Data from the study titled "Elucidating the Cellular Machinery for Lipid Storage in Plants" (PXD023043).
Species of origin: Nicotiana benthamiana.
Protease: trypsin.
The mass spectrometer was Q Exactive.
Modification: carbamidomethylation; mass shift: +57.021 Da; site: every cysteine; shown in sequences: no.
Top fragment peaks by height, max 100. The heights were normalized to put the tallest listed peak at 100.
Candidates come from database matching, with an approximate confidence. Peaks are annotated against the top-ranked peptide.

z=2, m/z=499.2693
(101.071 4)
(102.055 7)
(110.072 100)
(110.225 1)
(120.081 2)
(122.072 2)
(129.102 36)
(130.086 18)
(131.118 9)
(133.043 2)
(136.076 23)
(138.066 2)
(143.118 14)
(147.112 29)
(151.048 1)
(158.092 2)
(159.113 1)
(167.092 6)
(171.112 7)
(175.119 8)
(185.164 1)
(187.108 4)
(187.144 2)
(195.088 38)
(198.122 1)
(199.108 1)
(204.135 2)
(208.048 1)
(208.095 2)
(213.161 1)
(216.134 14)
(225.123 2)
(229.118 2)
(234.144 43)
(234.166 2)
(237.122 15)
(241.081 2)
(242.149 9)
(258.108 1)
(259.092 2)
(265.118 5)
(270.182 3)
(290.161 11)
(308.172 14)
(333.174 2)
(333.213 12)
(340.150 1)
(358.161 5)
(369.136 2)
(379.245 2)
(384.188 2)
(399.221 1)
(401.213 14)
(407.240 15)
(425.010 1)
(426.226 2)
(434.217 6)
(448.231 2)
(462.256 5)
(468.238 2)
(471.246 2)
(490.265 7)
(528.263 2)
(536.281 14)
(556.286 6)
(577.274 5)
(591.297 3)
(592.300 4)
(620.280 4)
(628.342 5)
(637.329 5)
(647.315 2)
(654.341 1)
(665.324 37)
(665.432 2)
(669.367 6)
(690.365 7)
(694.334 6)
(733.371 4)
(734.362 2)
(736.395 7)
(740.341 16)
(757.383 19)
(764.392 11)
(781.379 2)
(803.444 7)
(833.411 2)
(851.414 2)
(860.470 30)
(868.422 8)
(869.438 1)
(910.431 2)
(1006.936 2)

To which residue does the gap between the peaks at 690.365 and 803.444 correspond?
A residue mass of 113.084, that of leucine or isoleucine (L/I), matches the observed gap of 113.079.

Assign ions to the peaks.
E immonium (102.055), H immonium (110.072), y1-H2O+ (129.102), y1-NH3+ (130.086), internal GL-CO (143.118), y1+ (147.112), internal VS-CO (159.113), a2+ (167.092), internal GL (171.112), internal LV-CO (185.164), internal VS (187.108), b2+ (195.088), internal LV (213.161), y2-H2O+ (216.134), internal VE (229.118), y2+ (234.144), internal EE-H2O (241.081), internal EE (259.092), internal GLV (270.182), b3-H2O+ (290.161), b3+ (308.172), y3+ (333.213), internal VEE-H2O (340.150), internal VEE (358.161), a4+ (379.245), internal GLVE (399.221), b4+ (407.240), y4+ (462.256), internal LVEE (471.246), p-H2O++ (490.265), b5+ (536.281), y5+ (591.297), a6+ (637.329), b6-H2O+ (647.315), b6+ (665.324), y6+ (690.365), a7+ (736.395), b7+ (764.392), y7+ (803.444), b8-H2O+ (833.411), y8+ (860.470)

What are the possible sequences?
HGLVEEVSK - 0.99

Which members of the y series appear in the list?
y1, y2, y3, y4, y5, y6, y7 and y8.

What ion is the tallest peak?
Assignment for m/z 110.072: H immonium, i.e. the immonium ion of histidine.

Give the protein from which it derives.
Delta-aminolevulinic acid dehydratase (LOC104235927, A0A1U7X7J1, Nicotiana sylvestris), residues 159 to 167 (other genes whose proteins hold it: 2).